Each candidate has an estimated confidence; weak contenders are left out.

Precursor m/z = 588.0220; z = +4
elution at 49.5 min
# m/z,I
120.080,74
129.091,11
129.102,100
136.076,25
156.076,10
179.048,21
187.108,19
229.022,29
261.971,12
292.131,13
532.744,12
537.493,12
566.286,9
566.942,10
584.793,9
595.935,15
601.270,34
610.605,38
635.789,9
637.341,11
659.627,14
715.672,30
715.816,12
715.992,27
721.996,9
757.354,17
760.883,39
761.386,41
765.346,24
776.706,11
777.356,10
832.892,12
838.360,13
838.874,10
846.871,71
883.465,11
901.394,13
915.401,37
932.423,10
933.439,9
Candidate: KPRAEDSGEYHC(+57.02)VYHFVSAP
Confidence: 90%
PTMs: carbamidomethylation on C12
Error: -2.3 ppm
Share of listed intensity explained: 38%
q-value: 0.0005
Protein: Neuroplastin (NPTN, Q9Y639)
Protein positions: 207-226
Residues the ladder does not order: K1-H11, V17-S18, A19-P20
Ions assigned: 120.080 imm(F), 136.076 imm(Y), 187.108 y2, 610.605 b15+++, 635.789 b11++, 659.627 b16+++, 715.816 b12++, 765.346 b13++, 838.360 b14-NH3++, 846.871 b14++, 915.401 b15++

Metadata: Biological source: Homo sapiens. Conditions of this sample: material: frontal cortex; clinical group: Alzheimer's disease. For digestion, Lys-N was used. Instrument used: Orbitrap Eclipse. Fragmentation used: HCD.